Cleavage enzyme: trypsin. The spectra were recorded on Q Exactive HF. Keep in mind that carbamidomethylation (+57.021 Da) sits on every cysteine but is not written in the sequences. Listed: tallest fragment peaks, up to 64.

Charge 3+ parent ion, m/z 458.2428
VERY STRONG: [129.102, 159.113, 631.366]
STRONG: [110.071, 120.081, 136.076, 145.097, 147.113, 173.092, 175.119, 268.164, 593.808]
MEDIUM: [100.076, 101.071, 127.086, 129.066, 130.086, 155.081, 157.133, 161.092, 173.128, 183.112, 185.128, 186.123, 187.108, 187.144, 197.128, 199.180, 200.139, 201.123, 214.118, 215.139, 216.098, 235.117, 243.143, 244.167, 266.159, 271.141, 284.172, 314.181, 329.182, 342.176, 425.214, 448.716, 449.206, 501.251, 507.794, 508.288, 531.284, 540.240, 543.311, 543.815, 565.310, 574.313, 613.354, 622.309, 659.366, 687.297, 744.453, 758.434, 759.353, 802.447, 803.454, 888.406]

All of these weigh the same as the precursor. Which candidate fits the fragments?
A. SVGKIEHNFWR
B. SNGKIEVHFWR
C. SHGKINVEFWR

SVGKIEHNFWR, choice A. Counting the matched b and y ions gives 6 for A, 1 for B and 1 for C.

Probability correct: 99%
Identified fragments: 110.07 = imm. H; 120.08 = imm. F; 159.11 = a2; 175.12 = y1; 187.11 = b2; 501.25 = y7^2; 508.29 = internal KIEH; 593.81 = y9^2; 622.31 = y4; 888.41 = y6